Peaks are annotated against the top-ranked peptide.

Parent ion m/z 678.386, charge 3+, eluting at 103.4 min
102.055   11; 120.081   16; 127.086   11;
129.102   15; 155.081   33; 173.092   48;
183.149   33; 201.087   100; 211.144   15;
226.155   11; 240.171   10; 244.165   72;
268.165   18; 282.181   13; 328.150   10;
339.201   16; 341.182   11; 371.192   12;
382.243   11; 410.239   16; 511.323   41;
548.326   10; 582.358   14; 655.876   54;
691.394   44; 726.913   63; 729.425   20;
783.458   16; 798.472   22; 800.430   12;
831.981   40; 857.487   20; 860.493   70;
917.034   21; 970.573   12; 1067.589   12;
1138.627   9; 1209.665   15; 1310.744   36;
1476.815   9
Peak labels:
imm(E) 102.06
imm(F) 120.08
internal-GP-CO 127.09
y1-H2O 129.10
internal-GP 155.08
a2 173.09
internal-PI-CO 183.15
b2 201.09
internal-PI 211.14
y2-H2O 226.16
y2 244.17
internal-IGP 268.17
internal-PIA 282.18
internal-GPIA 339.20
internal-PDK 341.18
b4 371.19
y5 511.32
y6 582.36
y12++ 655.88
y13++ 691.39
y14++ 726.91
y7 729.43
y15++ 783.46
y16++ 831.98
y8 857.49
y17++ 860.49
y18++ 917.03
y9 970.57
y12 1310.74
Top candidate: AEIGPIAAPDKIQFAPGLPK (confident)
Modifications: none
Formula: C95H153N23O26
Backbone bonds with an ion: 13 of 19
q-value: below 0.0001

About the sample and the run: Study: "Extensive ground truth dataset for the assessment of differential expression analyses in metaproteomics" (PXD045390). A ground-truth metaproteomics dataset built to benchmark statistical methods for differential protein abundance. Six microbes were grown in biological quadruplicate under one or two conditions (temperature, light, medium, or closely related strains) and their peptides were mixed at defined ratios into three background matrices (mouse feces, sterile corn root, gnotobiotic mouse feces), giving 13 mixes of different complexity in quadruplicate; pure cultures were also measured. The protease here was trypsin. Instrument = Orbitrap Exploris 480; fragmentation = HCD.